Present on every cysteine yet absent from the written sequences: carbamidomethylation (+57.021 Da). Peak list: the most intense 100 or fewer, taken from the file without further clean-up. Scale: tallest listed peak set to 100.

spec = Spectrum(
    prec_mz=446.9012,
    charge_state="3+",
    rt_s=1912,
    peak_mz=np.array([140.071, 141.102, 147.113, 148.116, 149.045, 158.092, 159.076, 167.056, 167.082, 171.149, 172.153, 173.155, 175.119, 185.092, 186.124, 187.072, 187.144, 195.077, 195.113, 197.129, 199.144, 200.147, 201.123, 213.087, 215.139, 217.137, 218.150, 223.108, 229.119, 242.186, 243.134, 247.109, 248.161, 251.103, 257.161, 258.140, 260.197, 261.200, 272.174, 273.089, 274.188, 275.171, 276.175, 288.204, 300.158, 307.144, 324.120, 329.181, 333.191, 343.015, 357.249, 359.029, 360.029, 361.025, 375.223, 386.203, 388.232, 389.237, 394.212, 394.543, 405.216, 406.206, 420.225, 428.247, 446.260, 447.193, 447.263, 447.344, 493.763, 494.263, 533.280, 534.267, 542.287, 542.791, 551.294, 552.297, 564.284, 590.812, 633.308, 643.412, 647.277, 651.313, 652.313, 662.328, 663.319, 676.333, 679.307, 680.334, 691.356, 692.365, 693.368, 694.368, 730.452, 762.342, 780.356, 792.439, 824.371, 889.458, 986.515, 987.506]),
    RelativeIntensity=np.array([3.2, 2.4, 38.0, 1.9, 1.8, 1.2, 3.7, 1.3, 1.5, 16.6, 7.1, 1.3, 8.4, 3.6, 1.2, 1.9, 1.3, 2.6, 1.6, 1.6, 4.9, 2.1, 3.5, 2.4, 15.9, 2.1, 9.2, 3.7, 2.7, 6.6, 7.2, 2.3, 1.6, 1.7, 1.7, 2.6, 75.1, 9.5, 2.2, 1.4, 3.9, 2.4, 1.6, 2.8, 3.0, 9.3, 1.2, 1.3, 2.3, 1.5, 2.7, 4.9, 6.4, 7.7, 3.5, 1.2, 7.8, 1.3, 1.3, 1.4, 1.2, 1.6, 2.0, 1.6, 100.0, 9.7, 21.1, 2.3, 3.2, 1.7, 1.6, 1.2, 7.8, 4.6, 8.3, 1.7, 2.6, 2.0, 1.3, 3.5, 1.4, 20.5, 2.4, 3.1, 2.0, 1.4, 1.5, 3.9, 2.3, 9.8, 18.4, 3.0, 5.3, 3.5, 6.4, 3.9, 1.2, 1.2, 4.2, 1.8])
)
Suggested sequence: GTPPPDQEKELK
Est. probability: 0.99
Monoisotopic mass: 1337.6827 Da | Error: -0.7 ppm | Bond coverage: 6 of 11 | From protein: Serine beta-lactamase-like protein LACTB, mitochondrial (Lactb, D3ZFJ6) | Species: Rattus norvegicus | Measured neutral mass: 1337.682 Da
Explained peaks: y2 260.197, y1 147.113, y2 13C 261.200, y9++ 542.287, y2-H2O 242.186, y9++ 13C 542.791, y8 986.515, b2 159.076, y8++ 493.763, y10++ 590.812, y1 13C 148.116, y8++ 13C 494.263, y9-H2O++ 533.280, y10+++ 13C 394.543, y10+++ 394.212, QEK internal 386.203, y7 889.458

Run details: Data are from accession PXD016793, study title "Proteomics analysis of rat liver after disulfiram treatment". Species sampled: Rattus norvegicus. Sample conditions: strain: Sprague-Dawley; material: liver; treatment: none (standard diet alone); dose: 0 mg/kg body weight; medium: standard diet; time: 12 weeks. The peptides result from digestion with trypsin. MS2 spectra: HCD, acquired on Q Exactive.